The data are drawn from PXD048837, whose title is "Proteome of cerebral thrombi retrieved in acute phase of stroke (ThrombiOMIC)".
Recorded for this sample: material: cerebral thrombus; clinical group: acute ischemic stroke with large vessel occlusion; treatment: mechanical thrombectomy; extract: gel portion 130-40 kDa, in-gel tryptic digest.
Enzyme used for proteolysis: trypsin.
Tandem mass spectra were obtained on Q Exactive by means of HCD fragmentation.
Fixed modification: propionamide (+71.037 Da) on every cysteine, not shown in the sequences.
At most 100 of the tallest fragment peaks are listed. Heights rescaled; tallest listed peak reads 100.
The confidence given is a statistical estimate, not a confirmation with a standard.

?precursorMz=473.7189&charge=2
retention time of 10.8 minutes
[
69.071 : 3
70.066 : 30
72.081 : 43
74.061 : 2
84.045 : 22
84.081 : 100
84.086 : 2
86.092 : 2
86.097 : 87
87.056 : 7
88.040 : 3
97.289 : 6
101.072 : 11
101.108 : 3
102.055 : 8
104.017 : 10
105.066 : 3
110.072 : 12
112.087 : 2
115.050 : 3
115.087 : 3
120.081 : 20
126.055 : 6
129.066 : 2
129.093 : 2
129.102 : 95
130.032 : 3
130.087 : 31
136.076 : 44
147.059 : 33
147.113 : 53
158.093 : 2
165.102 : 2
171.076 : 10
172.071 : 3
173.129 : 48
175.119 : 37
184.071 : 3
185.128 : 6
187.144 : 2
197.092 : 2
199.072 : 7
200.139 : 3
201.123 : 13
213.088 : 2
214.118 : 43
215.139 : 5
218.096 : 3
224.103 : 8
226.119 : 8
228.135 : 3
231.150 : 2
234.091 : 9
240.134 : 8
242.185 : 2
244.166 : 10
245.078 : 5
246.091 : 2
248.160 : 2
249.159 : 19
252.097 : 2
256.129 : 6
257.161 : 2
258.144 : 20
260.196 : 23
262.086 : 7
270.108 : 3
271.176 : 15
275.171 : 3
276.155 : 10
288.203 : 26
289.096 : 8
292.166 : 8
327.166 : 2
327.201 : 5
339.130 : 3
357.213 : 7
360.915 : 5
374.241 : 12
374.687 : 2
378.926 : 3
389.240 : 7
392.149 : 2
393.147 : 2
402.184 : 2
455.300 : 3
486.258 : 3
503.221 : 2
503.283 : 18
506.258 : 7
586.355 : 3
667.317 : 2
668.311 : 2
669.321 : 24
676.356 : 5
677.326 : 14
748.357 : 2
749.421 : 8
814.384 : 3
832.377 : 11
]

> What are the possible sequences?
[Gln->pyro-Glu]-QSACNLEK [0.99]

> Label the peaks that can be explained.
{"84.045": "a1", "84.081": "Imm-K-NH3", "86.097": "Imm-L/I", "87.056": "Imm-N", "101.072": "Imm-Q", "101.108": "Imm-K", "102.055": "Imm-E", "129.102": "y1-H2O", "130.087": "y1-NH3", "147.113": "y1", "171.076": "a2", "199.072": "b2", "252.097": "b3-H2O", "258.144": "y2-H2O", "270.108": "b3", "276.155": "y2", "374.687": "y6 2+", "389.240": "y3", "402.184": "internal-CNL", "486.258": "y4-NH3", "503.283": "y4", "677.326": "y5", "748.357": "y6"}

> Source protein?
Myosin-9 (MYH9, P35579), residues 1434 to 1441.

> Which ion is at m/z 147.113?
The peak at m/z 147.113 belongs to y1, i.e. the last residue (K), charge 1+.